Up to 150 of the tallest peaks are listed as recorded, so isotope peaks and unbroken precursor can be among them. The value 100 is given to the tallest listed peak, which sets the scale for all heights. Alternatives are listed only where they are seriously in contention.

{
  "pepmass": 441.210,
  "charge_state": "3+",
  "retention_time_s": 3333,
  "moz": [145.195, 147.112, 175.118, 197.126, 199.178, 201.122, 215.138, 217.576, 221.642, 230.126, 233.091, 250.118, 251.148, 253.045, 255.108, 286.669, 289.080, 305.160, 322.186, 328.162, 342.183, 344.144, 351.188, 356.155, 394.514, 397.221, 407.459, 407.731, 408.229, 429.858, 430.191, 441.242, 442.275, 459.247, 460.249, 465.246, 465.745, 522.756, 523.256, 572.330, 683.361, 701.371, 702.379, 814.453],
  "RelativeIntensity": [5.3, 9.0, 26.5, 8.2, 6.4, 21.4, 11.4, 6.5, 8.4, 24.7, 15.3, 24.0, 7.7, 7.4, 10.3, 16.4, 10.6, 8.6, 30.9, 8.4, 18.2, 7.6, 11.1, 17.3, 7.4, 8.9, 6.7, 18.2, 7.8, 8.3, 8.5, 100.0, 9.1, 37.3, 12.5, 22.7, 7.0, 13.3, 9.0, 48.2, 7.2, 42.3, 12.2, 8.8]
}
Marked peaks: 175.118 y1 +R | 322.186 y2 +F | 459.247 y3 +H | 230.126 y3(2+) | 572.330 y4 +I | 286.669 y4(2+) | 701.371 y5 +E | 351.188 y5(2+) | 814.453 y6 +L | 407.731 y6(2+) | 465.246 y7(2+) +D | 522.756 y8(2+) +D | 305.160 y2-NH3 | 683.361 y5-H2O | 342.183 y5-H2O(2+) | 250.118 a2 | 251.148 int. IH | 344.144 int. DDL | 408.229 y6(2+) 13C | 460.249 y3 13C | 465.745 y7(2+) 13C | 523.256 y8(2+) 13C | 702.379 y5 13C
Top hit: NYDDLEIHFR
Confidence: almost certain
Alternatives: nothing close
Modifications: none
Theoretical neutral mass: 1320.6099 Da
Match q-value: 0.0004
Neutral mass: 1320.608 Da
Residues whose order the peaks leave open: N1-Y2

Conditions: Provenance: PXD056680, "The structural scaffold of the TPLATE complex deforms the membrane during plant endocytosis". The sample material stems from Arabidopsis thaliana. Proteins were digested with trypsin.